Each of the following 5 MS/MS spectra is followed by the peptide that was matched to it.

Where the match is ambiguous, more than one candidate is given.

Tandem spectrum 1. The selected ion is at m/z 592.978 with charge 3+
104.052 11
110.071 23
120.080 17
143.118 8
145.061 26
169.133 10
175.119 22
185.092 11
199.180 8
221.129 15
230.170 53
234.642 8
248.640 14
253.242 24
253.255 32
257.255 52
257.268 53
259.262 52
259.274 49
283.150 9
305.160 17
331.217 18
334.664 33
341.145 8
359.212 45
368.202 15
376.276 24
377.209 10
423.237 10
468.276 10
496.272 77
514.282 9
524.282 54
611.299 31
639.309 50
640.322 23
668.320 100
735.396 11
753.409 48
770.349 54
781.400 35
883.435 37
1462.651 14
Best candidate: [+229.1629]-EHN[+0.9840]GLLLMDTTFR
Confidence: very high
Interpreted peaks: 104.052 = imm M; 110.071 = imm H; 120.080 = imm F; 175.119 = y1; 230.170 = intact tag; 248.640 = b2(2+); 305.160 = y2-NH3; 331.217 = a1; 334.664 = b4(2+); 359.212 = b1; 423.237 = y3; 468.276 = a2; 496.272 = b2; 524.282 = y4; 611.299 = b3; 639.309 = y5; 640.322 = a4; 668.320 = b4; 753.409 = a5; 770.349 = y6; 781.400 = b5; 883.435 = y7

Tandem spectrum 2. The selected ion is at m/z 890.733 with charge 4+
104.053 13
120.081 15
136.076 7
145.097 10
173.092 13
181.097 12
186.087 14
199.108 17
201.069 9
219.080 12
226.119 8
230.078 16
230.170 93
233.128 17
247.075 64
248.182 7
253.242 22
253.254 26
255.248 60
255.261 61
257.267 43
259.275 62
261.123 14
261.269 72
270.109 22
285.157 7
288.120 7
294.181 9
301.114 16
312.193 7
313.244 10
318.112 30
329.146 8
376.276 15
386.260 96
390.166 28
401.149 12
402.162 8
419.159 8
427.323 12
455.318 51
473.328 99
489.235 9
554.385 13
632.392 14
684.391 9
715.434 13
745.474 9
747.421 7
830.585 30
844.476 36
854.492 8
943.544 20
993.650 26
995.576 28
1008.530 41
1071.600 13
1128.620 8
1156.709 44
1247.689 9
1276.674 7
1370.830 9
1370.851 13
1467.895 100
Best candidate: MDATANDVPK[+229.1629]PYEVQGFPTIYYK[+229.1629]PK[+229.1629]
Confidence: high
Interpreted peaks: 104.053 = imm M; 120.081 = imm F; 136.076 = imm Y; 219.080 = a2; 230.170 = intact tag; 247.075 = b2; 270.109 = int(DAT-H2O); 285.157 = int(VQG); 288.120 = int(DAT); 294.181 = int(PTI-H2O); 301.114 = int(AND); 312.193 = int(PTI); 318.112 = b3; 329.146 = int(NDV); 376.276 = y1; 390.166 = int(PYE); 401.149 = b4-H2O; 402.162 = int(TAND); 419.159 = b4; 455.318 = y2-H2O; 473.328 = y2; 489.235 = int(PYEV); 554.385 = int(VPK[+229.1629]); 684.391 = int(YYK[+229.1629]); 715.434 = int(PK[+229.1629]PY); 747.421 = int(K[+229.1629]PYE); 830.585 = y3; 844.476 = int(PK[+229.1629]PYE); 943.544 = int(PK[+229.1629]PYEV); 993.650 = y4; 995.576 = int(PTIYYK[+229.1629]); 1156.709 = y5; 1370.851 = y7; 1467.895 = y8

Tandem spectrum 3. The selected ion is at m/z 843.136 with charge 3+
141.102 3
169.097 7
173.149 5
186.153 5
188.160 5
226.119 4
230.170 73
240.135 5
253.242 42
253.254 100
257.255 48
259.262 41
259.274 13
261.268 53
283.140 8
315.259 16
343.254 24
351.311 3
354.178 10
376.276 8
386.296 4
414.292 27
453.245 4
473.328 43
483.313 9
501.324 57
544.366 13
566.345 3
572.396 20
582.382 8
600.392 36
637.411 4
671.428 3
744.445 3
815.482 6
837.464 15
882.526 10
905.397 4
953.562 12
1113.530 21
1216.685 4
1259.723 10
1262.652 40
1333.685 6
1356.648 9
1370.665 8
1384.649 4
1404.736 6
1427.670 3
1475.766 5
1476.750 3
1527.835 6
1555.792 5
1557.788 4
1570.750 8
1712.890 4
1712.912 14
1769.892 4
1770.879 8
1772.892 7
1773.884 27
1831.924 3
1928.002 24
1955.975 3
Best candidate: [+229.1629]-LASVPAGGAVAAAPAAADAAEAPK[+229.1629] with a sodium ion in place of a proton (+21.982 Da); the site is not settled
Confidence: high
Interpreted peaks: 226.119 = int(PAG); 230.170 = intact tag; 240.135 = int(AAP); 283.140 = int(PAGG); 315.259 = a1; 343.254 = b1; 354.178 = int(PAGGA); 376.276 = y1; 386.296 = a2; 414.292 = b2; 453.245 = int(PAGGAV); 473.328 = y2; 483.313 = b3-H2O; 501.324 = b3; 544.366 = y3; 572.396 = a4; 582.382 = b4-H2O; 600.392 = b4; 744.445 = y5; 815.482 = y6; 837.464 = parent-NH3(3+); 882.526 = b8; 953.562 = b9; 1262.652 = y11; 1333.685 = y12; 1404.736 = y13; 1475.766 = y14; 1712.912 = b18; 1928.002 = y20

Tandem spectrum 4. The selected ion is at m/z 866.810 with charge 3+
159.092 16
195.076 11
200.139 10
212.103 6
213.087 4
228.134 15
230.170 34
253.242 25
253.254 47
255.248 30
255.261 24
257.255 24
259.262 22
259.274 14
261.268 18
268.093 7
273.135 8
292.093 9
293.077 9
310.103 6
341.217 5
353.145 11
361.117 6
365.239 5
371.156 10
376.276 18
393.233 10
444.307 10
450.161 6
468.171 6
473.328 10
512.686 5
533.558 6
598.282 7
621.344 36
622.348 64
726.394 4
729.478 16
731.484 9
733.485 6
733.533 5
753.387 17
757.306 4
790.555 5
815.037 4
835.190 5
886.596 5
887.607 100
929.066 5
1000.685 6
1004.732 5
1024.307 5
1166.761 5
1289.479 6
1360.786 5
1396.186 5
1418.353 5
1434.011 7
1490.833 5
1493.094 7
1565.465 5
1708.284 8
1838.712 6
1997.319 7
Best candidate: NPDGTLNLLNWEC[+57.0215]AIPGK[+229.1629]K[+229.1629]
Confidence: high
Interpreted peaks: 159.092 = imm W; 195.076 = b2-NH3; 212.103 = b2; 230.170 = intact tag; 310.103 = b3-NH3; 341.217 = int(LNL); 361.117 = int(EC[+57.0215]A); 371.156 = int(PDGT); 376.276 = y1; 444.307 = y4(2+); 468.171 = b5-NH3; 598.282 = b6; 733.533 = y2; 790.555 = y3; 887.607 = y4; 1000.685 = y5

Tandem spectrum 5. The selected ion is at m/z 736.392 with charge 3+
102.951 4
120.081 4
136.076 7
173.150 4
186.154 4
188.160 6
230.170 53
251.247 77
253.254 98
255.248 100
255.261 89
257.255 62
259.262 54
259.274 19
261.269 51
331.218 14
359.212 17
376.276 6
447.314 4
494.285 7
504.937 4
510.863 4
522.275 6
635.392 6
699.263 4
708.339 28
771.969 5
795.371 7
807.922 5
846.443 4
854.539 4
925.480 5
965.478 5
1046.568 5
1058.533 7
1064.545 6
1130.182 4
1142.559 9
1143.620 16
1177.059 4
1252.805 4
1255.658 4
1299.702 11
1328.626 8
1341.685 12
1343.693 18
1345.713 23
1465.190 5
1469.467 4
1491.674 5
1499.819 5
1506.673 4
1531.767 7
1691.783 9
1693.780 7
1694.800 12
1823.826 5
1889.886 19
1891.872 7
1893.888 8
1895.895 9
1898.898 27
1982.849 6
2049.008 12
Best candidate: [+229.1629]-EYADSLGVPFLETSAK[+229.1629] + a sodium ion in place of a proton (+21.982 Da) (site open)
Confidence: high
Interpreted peaks: 120.081 = imm F; 136.076 = imm Y; 230.170 = intact tag; 331.218 = a1; 359.212 = b1; 376.276 = y1; 447.314 = y2; 494.285 = a2; 522.275 = b2; 635.392 = y4; 708.339 = b4; 795.371 = b5; 807.922 = y13(2+); 965.478 = b7; 1046.568 = y7; 1064.545 = b8; 1143.620 = y8; 1299.702 = y10; 1499.819 = y12

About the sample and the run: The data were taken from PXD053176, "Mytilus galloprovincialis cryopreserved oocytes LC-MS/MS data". Sampled organism(s): Mytilus galloprovincialis. Protein extraction, acetone precipitation, TCEP reduction, iodoacetamide alkylation, trypsin digestion, TMT10plex labelling, multiplexing and pre-fractionation into 8 fractions; LC-ESI-MS/MS on an LTQ Orbitrap Elite. Proteolysis was carried out with trypsin. Instrument | LTQ Orbitrap Elite.